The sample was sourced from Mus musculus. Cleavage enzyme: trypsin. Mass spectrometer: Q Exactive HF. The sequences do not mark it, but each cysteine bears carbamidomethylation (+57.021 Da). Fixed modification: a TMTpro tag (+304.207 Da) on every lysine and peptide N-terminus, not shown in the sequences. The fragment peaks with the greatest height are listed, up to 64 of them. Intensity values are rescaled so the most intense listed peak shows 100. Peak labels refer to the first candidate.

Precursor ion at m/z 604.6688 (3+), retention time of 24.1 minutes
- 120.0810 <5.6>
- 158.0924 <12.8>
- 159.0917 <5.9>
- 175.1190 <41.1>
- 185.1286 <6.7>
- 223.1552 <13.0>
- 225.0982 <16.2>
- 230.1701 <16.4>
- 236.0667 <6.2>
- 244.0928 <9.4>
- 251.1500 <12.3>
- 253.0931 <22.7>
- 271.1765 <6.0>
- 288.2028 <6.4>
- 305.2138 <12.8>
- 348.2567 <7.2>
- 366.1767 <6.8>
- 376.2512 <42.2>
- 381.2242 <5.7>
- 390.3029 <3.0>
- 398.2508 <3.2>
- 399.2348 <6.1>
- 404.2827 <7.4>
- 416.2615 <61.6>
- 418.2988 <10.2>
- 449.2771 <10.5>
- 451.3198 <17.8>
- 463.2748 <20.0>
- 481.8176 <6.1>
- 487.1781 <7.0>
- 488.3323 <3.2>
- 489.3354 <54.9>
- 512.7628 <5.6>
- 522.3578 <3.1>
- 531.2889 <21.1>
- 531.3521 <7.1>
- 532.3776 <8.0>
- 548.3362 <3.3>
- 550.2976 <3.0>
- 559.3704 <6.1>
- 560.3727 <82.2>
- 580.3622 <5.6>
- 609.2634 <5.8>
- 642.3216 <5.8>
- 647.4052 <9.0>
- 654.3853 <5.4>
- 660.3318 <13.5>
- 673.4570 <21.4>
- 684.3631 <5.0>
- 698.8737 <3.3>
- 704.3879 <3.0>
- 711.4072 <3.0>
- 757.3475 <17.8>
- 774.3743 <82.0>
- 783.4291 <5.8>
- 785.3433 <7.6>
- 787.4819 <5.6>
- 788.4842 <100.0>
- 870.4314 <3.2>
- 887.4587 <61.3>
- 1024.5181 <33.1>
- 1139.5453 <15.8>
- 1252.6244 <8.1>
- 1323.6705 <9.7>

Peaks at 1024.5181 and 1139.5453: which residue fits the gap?
The spacing comes out at 115.0272. That corresponds to aspartate (D), residue mass 115.0269.

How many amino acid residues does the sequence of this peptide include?
A total of 13 residues.

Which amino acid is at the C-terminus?
Arginine, i.e. R.

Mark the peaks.
y1 +R 175.1190; y2 +L 288.2028; y3 +Q 416.2615; y4 +D 531.2889; y5 +E 660.3318; y6 +N 774.3743; y7 +L 887.4587; y8 +H 1024.5181; y8 2+ 512.7628; y9 +D 1139.5453; y10 +I 1252.6244; y11 +A 1323.6705; b1 +A 376.2512; b2 +L 489.3354; b3 +A 560.3727; b4 +I 673.4570; b5 +D 788.4842; b6 2+ +H 463.2748; b10 2+ 698.8737; y1-NH3 158.0924; y2-NH3 271.1765; y3-H2O 398.2508; y3-NH3 399.2348; y5-H2O 642.3216; y6-NH3 757.3475; y7-NH3 870.4314; a1 348.2567; a3 532.3776; internal-LA 185.1286; internal-HL-CO 223.1552; internal-DH-CO 225.0982; internal-NE 244.0928; internal-HL 251.1500; internal-DH 253.0931; internal-IDH 366.1767; internal-NEDQ 487.1781; tag ion 305.2138

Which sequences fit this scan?
ALAIDHLNEDQLR, 99%

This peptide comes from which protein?
Troponin T, cardiac muscle (Tnnt2, P50752), residues 231 to 243.

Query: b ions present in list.
b1, b2, b3, b4, b5, b6 and b10.

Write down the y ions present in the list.
y1, y2, y3, y4, y5, y6, y7, y8, y9, y10 and y11.